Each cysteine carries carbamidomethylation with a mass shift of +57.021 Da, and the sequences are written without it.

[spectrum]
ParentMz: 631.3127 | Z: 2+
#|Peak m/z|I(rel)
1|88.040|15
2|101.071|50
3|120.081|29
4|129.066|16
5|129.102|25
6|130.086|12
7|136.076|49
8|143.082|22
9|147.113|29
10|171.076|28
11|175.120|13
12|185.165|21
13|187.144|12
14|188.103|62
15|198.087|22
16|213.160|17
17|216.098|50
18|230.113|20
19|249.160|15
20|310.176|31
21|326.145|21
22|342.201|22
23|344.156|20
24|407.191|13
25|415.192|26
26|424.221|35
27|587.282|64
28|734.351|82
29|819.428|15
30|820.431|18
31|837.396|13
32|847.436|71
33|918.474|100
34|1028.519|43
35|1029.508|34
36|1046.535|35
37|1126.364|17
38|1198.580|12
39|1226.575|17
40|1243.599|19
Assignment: NTQALFYNYK 0.99
Modified residues: none | Calculated monoisotopic mass: 1260.6139 Da | Matched intensity: 72% | Bonds covered: 8 of 9 | Stretches of unproven order: N1-T2
Fragment annotation: 101.071 immonium Q, 120.081 immonium F, 129.102 y1-H2O, 130.086 y1-NH3, 136.076 immonium Y, 147.113 y1, 188.103 a2, 198.087 b2-H2O, 216.098 b2, 230.113 int(TQ), 310.176 y2, 326.145 b3-H2O, 344.156 b3, 407.191 y3-NH3, 415.192 b4, 424.221 y3, 587.282 y4, 734.351 y5, 847.436 y6, 918.474 y7, 1029.508 y8-NH3, 1046.535 y8

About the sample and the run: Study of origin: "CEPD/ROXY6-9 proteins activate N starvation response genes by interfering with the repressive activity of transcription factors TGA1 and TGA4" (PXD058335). Source species: Arabidopsis thaliana. The enzyme used for digestion was trypsin. Spectrometer: Q Exactive HF. Where isotope peaks gave a fragment's charge, it was converted to its singly charged m/z.